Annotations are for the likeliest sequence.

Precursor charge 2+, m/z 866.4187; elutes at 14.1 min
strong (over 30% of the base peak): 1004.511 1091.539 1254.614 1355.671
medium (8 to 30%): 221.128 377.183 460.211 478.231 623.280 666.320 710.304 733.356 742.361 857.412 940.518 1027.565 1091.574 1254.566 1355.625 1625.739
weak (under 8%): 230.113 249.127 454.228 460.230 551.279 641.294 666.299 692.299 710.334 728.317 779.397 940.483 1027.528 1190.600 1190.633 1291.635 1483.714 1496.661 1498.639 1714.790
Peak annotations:
y5: 551.279
y6 +D: 666.320
y7 +I: 779.397
y8 2+ +Q: 454.228
y9 +P: 1004.511
y10 +S: 1091.539
y11 +Y: 1254.614
y12 +T: 1355.671
y13 +Q: 1483.714
y13 2+: 742.361
b2 +TF: 249.127
b3 +Q: 377.183
b4 +T: 478.231
b5 +Y: 641.294
b6 +S: 728.317
y9-CH4SO: 940.518
y13-H2O 2+: 733.356
b4-H2O: 460.211
b5-H2O: 623.280
b6-H2O: 710.304
a2: 221.128
prec-H2O 2+: 857.412
int(QT): 230.113
Best candidate: TFQTYSPQIDSM(+15.99)AVK
Certainty: 0.99
Modifications: oxidation on M12
Calculated monoisotopic mass: 1730.8185 Da
Share of listed intensity explained: 75%
Bonds covered: 9 of 14

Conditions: Protease used: trypsin. Data acquired on Q Exactive HF.